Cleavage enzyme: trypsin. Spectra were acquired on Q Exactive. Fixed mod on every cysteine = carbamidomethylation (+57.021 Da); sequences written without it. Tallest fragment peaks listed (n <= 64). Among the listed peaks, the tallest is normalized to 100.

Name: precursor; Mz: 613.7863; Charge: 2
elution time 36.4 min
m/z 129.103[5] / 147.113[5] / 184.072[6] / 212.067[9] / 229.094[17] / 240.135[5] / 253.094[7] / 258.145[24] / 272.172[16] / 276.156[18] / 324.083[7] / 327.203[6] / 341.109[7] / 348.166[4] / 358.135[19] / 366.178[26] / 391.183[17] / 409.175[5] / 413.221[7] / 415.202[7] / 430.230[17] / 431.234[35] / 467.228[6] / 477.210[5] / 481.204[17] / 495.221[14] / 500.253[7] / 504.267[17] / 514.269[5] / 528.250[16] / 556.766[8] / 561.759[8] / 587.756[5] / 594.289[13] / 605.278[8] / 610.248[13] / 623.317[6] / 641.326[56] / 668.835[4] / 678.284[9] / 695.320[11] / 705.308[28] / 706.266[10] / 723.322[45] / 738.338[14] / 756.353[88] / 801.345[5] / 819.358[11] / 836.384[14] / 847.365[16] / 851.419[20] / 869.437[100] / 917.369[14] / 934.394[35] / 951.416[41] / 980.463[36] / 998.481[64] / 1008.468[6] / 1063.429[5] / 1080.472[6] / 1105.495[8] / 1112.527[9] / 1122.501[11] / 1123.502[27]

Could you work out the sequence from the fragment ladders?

Precursor (2+) at m/z 613.7863: neutral mass 1225.558 Da.

With water plus a proton (19.018) as the starting point, the y ladder from the C-terminus reads:
y1 147.113: +128.095 = K
y2 276.156: +129.043 = E
y3 391.183: +115.027 = D
y4 504.267: +113.084 = L/I
y5 641.326: +137.059 = H
y6 756.353: +115.027 = D
y7 869.437: +113.084 = L/I
y8 998.481: +129.044 = tentatively E
y9 1112.527: +114.046 = N
MH+ minus the last y ion: 114.04 = N

Starting from a proton (1.007), the b series reads from the N-terminus:
b2 229.094: +228.087 = possibly M + P, or N + N (order not shown)
b3 358.135: +129.041 = tentatively E
b? 836.384: +478.249 = a gap of unknown composition
b? 951.416: +115.032 = D
From the final b ion to the whole peptide (MH+ minus water): 257.14 = possibly E + K, or R + T (order not shown)

These singly charged ions give only part of the sequence: NN<129.041>LDHLDEK. Any L could be I.

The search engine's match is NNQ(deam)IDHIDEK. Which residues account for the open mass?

129.041: Q(deam), 129.043 by calculation
Calculated mass 1225.557 Da; observed 1225.558 Da.

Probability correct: 99%
Explained peaks:
ion	m/z
y7+	869.437
y6+	756.353
y8+	998.481
y5+	641.326
b8+	951.416
y8-H2O+	980.463
b8-NH3+	934.394
internal IDH	366.178
y2-H2O+	258.145
y7-H2O+	851.419
b3+	358.135
y2+	276.156
y3+	391.183
b2+	229.094
internal DHID	481.204
y4+	504.267
b7+	836.384
y6-H2O+	738.338
internal Q(deam)IDH	495.221
b7-NH3+	819.358
y9+	1112.527
b2-NH3+	212.067
p-NH3++	605.278
y9++	556.766
b3-NH3+	341.109
internal DH	253.094
y5-H2O+	623.317
y1-H2O+	129.103
y1+	147.113
b9-NH3+	1063.429